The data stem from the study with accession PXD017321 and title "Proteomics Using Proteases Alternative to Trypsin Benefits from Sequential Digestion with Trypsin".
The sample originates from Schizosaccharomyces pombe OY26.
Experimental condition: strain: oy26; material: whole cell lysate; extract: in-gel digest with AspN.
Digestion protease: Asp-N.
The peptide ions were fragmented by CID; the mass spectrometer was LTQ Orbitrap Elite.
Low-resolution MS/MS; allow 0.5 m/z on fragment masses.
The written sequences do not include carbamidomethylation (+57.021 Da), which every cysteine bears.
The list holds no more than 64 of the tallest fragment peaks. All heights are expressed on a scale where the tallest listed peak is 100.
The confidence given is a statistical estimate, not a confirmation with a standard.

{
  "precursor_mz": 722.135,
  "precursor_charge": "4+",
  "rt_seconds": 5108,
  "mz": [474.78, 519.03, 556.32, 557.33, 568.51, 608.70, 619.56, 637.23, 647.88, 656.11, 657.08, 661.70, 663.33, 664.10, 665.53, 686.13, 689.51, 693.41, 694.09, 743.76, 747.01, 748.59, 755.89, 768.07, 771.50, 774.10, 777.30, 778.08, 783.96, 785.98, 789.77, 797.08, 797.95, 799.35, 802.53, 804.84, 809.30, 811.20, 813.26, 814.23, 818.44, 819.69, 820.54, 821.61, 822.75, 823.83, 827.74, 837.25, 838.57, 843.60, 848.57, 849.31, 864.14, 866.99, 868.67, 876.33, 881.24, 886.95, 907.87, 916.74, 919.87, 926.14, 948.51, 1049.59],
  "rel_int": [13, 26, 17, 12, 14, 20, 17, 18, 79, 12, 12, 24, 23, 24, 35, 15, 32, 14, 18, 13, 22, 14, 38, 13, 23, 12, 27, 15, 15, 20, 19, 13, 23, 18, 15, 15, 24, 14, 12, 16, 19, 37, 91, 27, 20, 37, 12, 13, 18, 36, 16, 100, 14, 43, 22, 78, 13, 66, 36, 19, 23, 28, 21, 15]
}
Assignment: DLLSKVNEHVLKSEPFTKTYYFAR, probability 99%
Modifications: none; Chemical formula: C134H205N33O38; Monoisotopic mass: 2884.5123 Da; Cleavages seen: 7 of 23; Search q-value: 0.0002; Measured neutral mass: 2884.511 Da
Fragment annotation: {"y4+": 556.32, "b10++": 568.51, "b14++": 797.08, "y13++": 819.69, "y6+": 820.54, "y6+ iso1": 821.61, "y14++": 876.33, "y7+": 948.51, "y8+": 1049.59}